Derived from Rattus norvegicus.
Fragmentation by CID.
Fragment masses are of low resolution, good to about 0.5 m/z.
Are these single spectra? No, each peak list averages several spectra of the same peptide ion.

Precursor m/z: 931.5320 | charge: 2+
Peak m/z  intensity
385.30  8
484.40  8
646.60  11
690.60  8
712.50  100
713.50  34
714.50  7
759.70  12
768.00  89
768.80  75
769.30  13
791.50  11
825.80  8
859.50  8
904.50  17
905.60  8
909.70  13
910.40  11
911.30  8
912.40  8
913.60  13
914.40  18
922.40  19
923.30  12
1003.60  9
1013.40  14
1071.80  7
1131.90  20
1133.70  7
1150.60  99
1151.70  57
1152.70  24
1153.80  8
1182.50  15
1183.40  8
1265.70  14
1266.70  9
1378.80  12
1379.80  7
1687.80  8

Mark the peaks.
b6 712.50
y10 1150.60
y13++ 768.00
y10 isotope 1151.70
b6 isotope 713.50
parent-H2O++ 922.40
y8 904.50
y11 1265.70
y12 1378.80
y7 791.50
y9 1003.60
y11 isotope 1266.70
b4 484.40
b7 859.50
y6 690.60
y14++ 825.80
y8 isotope 905.60
b9 1071.80
y10-NH3 1133.70
y12 isotope 1379.80

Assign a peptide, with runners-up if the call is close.
VLDRLDFVLTSLMALR [confident, 99%]

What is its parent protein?
Regulator of microtubule dynamics protein 3 (Rmdn3, Q66H15), residues 90 to 105.

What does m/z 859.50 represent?
Peak at m/z 859.50, assigned b7: the first 7 residues (VLDRLDF), charge 1+.

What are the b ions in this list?
b4, b6, b7 and b9.

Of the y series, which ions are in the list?
y6, y7, y8, y9, y10, y11, y12, y13 and y14.